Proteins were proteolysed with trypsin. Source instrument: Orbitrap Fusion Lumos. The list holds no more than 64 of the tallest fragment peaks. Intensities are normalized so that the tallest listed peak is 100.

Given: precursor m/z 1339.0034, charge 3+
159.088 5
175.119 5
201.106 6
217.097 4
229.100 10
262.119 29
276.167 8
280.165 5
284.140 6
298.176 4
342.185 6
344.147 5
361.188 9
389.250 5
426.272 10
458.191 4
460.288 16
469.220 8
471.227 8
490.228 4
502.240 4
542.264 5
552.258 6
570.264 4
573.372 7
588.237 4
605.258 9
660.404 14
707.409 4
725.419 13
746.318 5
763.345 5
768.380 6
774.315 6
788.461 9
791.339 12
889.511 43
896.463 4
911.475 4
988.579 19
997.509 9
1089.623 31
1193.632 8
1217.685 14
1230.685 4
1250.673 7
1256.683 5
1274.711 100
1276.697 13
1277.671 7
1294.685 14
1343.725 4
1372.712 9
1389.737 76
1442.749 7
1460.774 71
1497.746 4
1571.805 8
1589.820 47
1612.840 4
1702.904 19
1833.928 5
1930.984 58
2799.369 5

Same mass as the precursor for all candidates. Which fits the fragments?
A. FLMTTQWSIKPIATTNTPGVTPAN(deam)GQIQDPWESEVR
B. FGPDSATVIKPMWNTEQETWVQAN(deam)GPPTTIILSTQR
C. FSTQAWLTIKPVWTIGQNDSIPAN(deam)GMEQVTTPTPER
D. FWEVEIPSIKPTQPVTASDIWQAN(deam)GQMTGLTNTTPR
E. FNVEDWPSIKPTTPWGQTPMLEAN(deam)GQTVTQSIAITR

Answer: E
Ion types: b and y; matched: 3 for A, 1 for B, 1 for C, 1 for D and 25 for E.

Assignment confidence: 99%
Peaks accounted for: 175.119: y1+, 276.167: y2+, 389.250: y3+, 460.288: y4+, 573.372: y5+, 660.404: y6+, 788.461: y7+, 889.511: y8+, 988.579: y9+, 1089.623: y10+, 1217.685: y11+, 1274.711: y12+, 1389.737: y13+, 1460.774: y14+, 1589.820: y15+, 1702.904: y16+, 1833.928: y17+, 1930.984: y18+, 2799.369: y26+, 1612.840: y30++, 262.119: b2+, 361.188: b3+, 490.228: b4+, 605.258: b5+, 791.339: b6+, 1256.683: y12-H2O+, 1372.712: y13-NH3+, 1442.749: y14-H2O+, 1571.805: y15-H2O+, 588.237: b5-NH3+, 774.315: b6-NH3+, 1497.746: b13-H2O+, 763.345: a6+, 201.106: internal PM-CO, 229.100: internal PM, 280.165: internal PSI-H2O, 284.140: internal WP, 298.176: internal PSI, 342.185: internal PML, 344.147: internal VED, 426.272: internal PSIK, 458.191: internal NVED, 469.220: internal PWGQ, 471.227: internal PMLE, 542.264: internal PMLEA, 570.264: internal PWGQT